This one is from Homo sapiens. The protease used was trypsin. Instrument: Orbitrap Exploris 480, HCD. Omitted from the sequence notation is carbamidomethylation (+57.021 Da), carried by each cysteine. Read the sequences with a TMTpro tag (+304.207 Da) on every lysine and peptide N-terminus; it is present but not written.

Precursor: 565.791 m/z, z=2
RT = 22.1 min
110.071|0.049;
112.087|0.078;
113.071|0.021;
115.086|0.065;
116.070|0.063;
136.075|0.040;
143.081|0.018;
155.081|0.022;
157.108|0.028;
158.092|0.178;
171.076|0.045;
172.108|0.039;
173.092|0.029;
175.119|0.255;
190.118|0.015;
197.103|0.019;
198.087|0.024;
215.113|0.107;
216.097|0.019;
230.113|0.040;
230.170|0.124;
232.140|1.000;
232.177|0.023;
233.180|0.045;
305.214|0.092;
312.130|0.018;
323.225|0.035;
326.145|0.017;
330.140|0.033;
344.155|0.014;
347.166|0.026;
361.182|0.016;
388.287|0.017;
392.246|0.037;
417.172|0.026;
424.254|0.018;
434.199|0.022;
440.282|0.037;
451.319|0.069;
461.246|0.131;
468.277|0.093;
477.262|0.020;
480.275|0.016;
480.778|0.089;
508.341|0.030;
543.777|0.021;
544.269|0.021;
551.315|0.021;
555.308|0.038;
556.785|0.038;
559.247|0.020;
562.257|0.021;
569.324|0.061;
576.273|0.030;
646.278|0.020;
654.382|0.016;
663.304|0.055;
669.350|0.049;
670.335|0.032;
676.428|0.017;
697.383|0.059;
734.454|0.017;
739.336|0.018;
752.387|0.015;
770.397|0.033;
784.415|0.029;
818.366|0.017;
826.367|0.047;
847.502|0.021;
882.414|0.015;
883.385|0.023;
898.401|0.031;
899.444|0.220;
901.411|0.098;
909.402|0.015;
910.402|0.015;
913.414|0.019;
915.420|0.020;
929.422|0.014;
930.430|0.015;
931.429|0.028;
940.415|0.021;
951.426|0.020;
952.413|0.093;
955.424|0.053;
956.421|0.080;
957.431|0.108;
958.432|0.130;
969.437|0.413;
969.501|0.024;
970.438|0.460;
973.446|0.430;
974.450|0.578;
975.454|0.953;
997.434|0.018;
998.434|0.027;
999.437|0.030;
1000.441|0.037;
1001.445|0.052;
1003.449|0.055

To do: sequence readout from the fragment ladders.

The 2+ precursor ion, m/z 565.791, has neutral mass 1129.567 Da.

Reading from the C-terminal end, the y series starts at water plus a proton (19.018):
y1 175.119: +156.101 = R
y2 232.140: +57.021 = G
y3 347.166: +115.026 = a mass that would fit D
y4 434.199: +87.033 = S
y5 562.257: +128.058 = Q
y6 663.304: +101.047 = T
From the end of the y ladder to the whole peptide (MH+): 467.27 = Y with the terminal +304.21

The b ions, taken from the N-terminus, build up from a proton (1.007):
b1 468.277: +467.270 = Y with the terminal +304.21
b2 569.324: +101.047 = T
b3 697.383: +128.059 = Q
b4 784.415: +87.032 = S
b5 899.444: +115.029 = a mass that would fit D
Last b ion to whole peptide (MH+, less water): 213.12 = a mass that would fit G + R, or N + V

These singly charged ions give only part of the sequence: YTQS{115.029}GR.

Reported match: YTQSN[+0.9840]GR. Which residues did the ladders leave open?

115.029 Da is N[+0.9840], whose residues add up to 115.027.
Peptide mass: 1129.569 Da (calculated).

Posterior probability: 99%
Identified fragments: imm. R-NH3 (112.087), imm. Y (136.075), y1-H2O+ (157.108), y1-NH3+ (158.092), y1+ (175.119), y2-NH3+ (215.113), y2+ (232.140), cleaved tag (305.214), y3-NH3+ (330.140), y3+ (347.166), y4-NH3+ (417.172), y4+ (434.199), a1+ (440.282), b1+ (468.277), b2-H2O+ (551.315), precursor-H2O++ (556.785), y5+ (562.257), b2+ (569.324), y6-NH3+ (646.278), y6+ (663.304), b3+ (697.383), b4+ (784.415), b5-NH3+ (882.414), b5+ (899.444)